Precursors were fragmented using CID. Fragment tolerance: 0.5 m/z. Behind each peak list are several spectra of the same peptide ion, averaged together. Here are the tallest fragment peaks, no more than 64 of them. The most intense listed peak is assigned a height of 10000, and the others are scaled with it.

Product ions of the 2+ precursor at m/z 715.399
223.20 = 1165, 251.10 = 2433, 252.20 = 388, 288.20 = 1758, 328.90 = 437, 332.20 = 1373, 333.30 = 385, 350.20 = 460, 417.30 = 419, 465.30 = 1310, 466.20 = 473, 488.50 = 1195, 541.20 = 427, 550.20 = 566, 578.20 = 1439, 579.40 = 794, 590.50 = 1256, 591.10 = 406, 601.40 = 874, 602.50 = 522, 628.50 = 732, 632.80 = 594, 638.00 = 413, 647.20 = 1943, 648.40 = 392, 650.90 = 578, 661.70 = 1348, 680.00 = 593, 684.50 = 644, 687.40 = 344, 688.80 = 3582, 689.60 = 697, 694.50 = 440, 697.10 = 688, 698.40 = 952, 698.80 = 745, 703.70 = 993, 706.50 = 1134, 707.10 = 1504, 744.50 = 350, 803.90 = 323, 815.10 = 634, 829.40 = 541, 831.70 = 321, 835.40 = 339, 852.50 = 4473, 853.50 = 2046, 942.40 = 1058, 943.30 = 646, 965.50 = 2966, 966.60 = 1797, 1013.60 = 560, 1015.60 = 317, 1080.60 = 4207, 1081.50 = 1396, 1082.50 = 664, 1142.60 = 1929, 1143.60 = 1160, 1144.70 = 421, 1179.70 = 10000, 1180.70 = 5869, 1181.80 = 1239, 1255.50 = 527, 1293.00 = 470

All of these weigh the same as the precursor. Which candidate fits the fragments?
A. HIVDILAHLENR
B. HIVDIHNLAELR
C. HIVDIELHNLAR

Select B (HIVDIHNLAELR). The b and y ion matches total 14 for A, 22 for B and 15 for C.

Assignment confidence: 0.99
Annotated peaks:
223.20 a2
251.10 b2
288.20 y2
332.20 b3-H2O
350.20 b3
417.30 y3
465.30 b4
466.20 b4 iso1
488.50 y4
550.20 a5
578.20 b5
590.50 y10 2+
601.40 y5
647.20 y11 2+
687.40 a6
698.40 y6-NH3
706.50 precursor-H2O 2+
829.40 b7
835.40 y7-NH3
852.50 y7
853.50 y7 iso1
942.40 b8
943.30 b8 iso1
965.50 y8
966.60 y8 iso1
1013.60 b9
1080.60 y9
1081.50 y9 iso1
1142.60 b10
1143.60 b10 iso1
1179.70 y10
1180.70 y10 iso1
1255.50 b11